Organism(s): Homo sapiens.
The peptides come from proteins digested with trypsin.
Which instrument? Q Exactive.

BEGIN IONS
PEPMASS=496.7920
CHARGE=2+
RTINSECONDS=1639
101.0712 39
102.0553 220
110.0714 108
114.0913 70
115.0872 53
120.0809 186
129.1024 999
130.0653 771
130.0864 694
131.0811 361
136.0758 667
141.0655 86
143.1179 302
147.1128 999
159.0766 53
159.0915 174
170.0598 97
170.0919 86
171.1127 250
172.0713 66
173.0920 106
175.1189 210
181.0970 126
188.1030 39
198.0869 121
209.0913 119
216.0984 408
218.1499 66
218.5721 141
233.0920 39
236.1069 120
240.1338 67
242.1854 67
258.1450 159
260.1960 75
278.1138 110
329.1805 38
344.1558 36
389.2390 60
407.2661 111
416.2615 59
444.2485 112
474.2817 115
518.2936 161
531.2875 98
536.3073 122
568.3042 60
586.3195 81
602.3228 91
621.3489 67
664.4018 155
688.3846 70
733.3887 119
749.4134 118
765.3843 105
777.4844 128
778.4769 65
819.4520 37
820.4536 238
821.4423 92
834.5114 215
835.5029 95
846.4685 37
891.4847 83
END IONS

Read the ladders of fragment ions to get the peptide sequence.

The uncharged mass of the precursor at m/z 496.7920 (2+) is 991.569 Da.

Beginning at water plus a proton (19.018), read the y ions from the C-terminus:
y1 147.1128: +128.0950 = K
y2 260.1960: +113.0832 = L/I
y3 407.2661: +147.0701 = F
y4 536.3073: +129.0412 = E
y5 664.4018: +128.0945 = K
y6 777.4844: +113.0826 = L/I
y7 834.5114: +57.0270 = G
From the last y ion up to MH+: 158.07 = T with the terminal +57.02

The b series is read from the N-terminus and starts from a proton (1.007):
b1 159.0766: +158.0693 = T with the terminal +57.02
b2 216.0984: +57.0218 = G
b3 329.1805: +113.0821 = L/I
b5 586.3195: +257.1390 = possibly E + K, or R + T (order not shown)
b6 733.3887: +147.0692 = F
b7 846.4685: +113.0798 = L/I
Between the last b ion and the whole peptide (MH+ - H2O): 128.10 = K

The matched sequence, (+57.02)-TGLKEFLK, has a theoretical mass of 991.570 Da. The ladders do not distinguish L from I.

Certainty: good
Peak labels: y1 = 147.1128, y2 = 260.1960, y3 = 407.2661, y4 = 536.3073, y5 = 664.4018, y6 = 777.4844, y7 = 834.5114, b1 = 159.0766, b2 = 216.0984, b3 = 329.1805, b5 = 586.3195, b6 = 733.3887, b7 = 846.4685, y1-18 = 129.1024, y1-17 = 130.0864, y2-18 = 242.1854, y4-18 = 518.2936, b2-18 = 198.0869, b5-18 = 568.3042, a1 = 131.0811, a2 = 188.1030, E immonium = 102.0553, F immonium = 120.0809